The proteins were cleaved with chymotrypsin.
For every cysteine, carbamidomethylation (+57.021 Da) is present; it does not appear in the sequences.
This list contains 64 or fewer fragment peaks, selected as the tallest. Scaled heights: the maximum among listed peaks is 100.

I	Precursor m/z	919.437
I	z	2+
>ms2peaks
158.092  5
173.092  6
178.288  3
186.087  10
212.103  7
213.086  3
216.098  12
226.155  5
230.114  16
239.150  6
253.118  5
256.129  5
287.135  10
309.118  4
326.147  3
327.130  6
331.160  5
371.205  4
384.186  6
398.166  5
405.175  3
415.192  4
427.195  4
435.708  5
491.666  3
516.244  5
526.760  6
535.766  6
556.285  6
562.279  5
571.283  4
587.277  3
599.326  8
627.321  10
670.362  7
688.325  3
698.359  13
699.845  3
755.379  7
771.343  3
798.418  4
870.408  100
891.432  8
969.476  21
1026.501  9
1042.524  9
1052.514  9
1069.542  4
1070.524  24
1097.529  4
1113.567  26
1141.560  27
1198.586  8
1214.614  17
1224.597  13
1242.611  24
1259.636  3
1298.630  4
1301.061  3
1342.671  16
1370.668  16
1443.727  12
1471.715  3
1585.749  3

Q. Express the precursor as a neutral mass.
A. With 1.00728 as the proton mass, (m/z − 1.00728) × 2 = 1836.859 Da.

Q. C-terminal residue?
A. Tyrosine, i.e. Y.

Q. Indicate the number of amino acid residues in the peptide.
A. Residue count: 18.

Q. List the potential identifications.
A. VRDANAAGDVTATQTNAY
Confidence in the match: confident

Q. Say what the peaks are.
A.
m/z 158.092: AN-CO internal
m/z 173.092: TA internal
m/z 186.087: AN internal
m/z 212.103: TQ-H2O internal
m/z 216.098: TN internal
m/z 230.114: TQ internal
m/z 239.150: b2-NH3
m/z 253.118: y2
m/z 287.135: TNA internal
m/z 331.160: TQT internal
m/z 371.205: b3
m/z 415.192: QTNA internal
m/z 427.195: b9-NH3(2+)
m/z 435.708: b9(2+)
m/z 526.760: b11-H2O(2+)
m/z 535.766: b11(2+)
m/z 556.285: b5
m/z 562.279: b12-H2O(2+)
m/z 571.283: b12(2+)
m/z 599.326: a6
m/z 627.321: b6
m/z 670.362: a7
m/z 698.359: b7
m/z 755.379: b8
m/z 870.408: b9
m/z 969.476: b10
m/z 1042.524: a11
m/z 1052.514: b11-H2O
m/z 1070.524: b11
m/z 1113.567: a12
m/z 1141.560: b12
m/z 1214.614: a13
m/z 1224.597: b13-H2O
m/z 1242.611: b13
m/z 1342.671: a14
m/z 1370.668: b14
m/z 1443.727: a15
m/z 1471.715: b15
m/z 1585.749: b16

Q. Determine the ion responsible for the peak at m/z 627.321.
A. What appears at m/z 627.321 is b6, namely the first 6 residues (VRDANA), charge 1+.

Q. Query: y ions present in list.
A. y2.

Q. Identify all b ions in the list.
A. b3, b5, b6, b7, b8, b9, b10, b11, b12, b13, b14, b15 and b16.

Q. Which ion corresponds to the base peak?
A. The ion b9 accounts for m/z 870.408: the first 9 residues (VRDANAAGD), charge 1+.